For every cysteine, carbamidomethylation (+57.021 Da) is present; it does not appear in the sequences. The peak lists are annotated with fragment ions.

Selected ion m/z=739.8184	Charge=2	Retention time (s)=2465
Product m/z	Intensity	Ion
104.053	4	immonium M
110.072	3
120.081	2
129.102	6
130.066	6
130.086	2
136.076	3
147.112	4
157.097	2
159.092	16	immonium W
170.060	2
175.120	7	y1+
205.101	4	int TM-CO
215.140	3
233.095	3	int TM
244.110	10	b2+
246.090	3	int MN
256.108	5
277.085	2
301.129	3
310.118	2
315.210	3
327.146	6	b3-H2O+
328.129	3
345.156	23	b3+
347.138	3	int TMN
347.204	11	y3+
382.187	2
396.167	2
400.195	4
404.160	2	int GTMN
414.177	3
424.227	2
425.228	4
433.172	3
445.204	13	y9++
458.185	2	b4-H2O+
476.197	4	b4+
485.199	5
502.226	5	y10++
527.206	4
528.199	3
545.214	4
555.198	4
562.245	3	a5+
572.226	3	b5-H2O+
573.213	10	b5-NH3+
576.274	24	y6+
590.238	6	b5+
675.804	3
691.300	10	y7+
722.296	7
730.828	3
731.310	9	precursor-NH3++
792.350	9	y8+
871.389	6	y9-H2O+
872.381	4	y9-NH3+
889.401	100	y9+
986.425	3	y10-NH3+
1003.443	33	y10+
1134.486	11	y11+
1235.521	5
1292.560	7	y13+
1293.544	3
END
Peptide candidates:
1. WGTMNPTDGGDATR 0.99
PTMs: none
Calculated monoisotopic mass: 1477.6256 Da
Source protein: TonB-dependent receptor (EHO51_18565, A0A3G8MAD8)
Residues: 306-319
Neutral mass: 1477.622 Da

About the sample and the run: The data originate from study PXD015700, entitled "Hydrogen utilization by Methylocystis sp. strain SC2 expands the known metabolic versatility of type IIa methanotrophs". Sample organism: Methylocystis hydrogenophila. Digestion was done with trypsin. The instrument used was Q Exactive.